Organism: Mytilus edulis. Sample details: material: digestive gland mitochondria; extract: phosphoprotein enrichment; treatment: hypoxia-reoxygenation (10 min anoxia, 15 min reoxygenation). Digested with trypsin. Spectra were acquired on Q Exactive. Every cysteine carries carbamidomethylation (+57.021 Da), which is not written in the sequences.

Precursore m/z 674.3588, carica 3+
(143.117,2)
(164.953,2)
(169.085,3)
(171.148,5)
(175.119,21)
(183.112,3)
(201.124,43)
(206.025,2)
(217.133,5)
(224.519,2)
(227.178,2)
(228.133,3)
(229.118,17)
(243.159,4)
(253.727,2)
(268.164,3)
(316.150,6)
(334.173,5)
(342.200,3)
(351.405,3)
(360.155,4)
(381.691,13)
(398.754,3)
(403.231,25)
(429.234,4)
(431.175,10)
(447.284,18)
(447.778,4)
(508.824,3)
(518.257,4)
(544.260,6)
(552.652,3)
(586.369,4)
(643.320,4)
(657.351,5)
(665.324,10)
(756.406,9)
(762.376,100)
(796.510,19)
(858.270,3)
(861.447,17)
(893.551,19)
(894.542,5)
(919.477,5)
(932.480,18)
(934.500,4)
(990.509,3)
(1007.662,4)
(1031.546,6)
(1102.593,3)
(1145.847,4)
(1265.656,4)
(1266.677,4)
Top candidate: DLSDLIVYAVAVPFDLDR (almost certain, 99%)
Mass error: +1.4 ppm
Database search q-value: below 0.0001
Source protein: Phosphoinositide phospholipase C (MEDL_50967, A0A8S3U4V6)
Protein positions: 919-936
Protein's organism: Mytilus edulis
Observed mass: 2020.055 Da
Order not shown by the fragments: D1-L2, L16-D17
Ion assignments: 762.376 = y6 | 201.124 = a2 | 403.231 = y3 | 175.119 = y1 | 932.480 = y8 | 861.447 = y7 | 229.118 = b2 | 381.691 = y6++ | 665.324 = y5 | 431.175 = b4 | 756.406 = b7 | 316.150 = b3 | 544.260 = b5 | 1031.546 = y9 | 919.477 = b8 | 657.351 = b6 | 334.173 = internal VYA | 518.257 = y4 | 429.234 = internal LSDL | 1265.656 = y11 | 360.155 = internal PFD | 1102.593 = y10 | 990.509 = b9 | 342.200 = internal DLI | 268.164 = internal AVP